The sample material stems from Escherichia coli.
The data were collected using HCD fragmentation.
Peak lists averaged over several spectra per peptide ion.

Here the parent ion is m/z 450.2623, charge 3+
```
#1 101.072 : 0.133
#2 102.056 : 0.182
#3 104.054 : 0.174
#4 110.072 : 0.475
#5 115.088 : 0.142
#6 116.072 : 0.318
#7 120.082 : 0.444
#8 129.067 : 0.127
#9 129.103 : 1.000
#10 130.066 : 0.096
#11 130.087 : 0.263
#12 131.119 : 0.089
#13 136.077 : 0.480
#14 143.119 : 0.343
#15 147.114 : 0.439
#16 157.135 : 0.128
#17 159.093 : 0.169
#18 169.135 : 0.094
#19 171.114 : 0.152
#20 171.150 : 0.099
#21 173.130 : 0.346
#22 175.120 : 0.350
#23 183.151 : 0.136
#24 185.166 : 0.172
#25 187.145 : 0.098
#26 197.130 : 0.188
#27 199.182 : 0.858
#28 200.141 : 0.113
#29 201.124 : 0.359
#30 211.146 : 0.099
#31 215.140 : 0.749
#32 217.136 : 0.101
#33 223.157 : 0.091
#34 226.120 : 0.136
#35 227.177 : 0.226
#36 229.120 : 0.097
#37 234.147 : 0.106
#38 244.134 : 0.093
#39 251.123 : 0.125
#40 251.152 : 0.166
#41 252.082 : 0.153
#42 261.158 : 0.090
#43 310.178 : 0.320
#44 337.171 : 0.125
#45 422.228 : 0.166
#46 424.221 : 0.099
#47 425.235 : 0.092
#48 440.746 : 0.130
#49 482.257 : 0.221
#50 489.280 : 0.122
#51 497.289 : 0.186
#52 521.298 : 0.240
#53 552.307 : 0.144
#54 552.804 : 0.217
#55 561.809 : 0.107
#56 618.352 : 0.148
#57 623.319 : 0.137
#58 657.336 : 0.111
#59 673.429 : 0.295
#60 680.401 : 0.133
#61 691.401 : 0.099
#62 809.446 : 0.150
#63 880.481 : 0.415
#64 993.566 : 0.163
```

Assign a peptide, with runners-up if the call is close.
ILEIAEKLEYK (prob. 0.99)

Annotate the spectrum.
147.114 (y1 +K), 310.178 (y2 +Y), 552.307 (y4 +LE), 680.401 (y5 +K), 809.446 (y6 +E), 880.481 (y7 +A), 440.746 (y7^2+), 993.566 (y8 +I), 497.289 (y8^2+), 561.809 (y9^2+ +E), 618.352 (y10^2+ +L), 227.177 (b2 +IL), 129.103 (y1-H2O), 130.087 (y1-NH3), 552.804 (y9-H2O^2+), 199.182 (a2), 102.056 (immonium E), 136.077 (immonium Y)

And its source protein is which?
HTH-type transcriptional regulator EbgR (ebgR, P06846), residues 38 to 48.

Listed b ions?
b2.

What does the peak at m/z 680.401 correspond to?
The signal at m/z 680.401 corresponds to y5, namely the last 5 residues (KLEYK), charge 1+.

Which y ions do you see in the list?
y1, y2, y4, y5, y6, y7, y8, y9 and y10.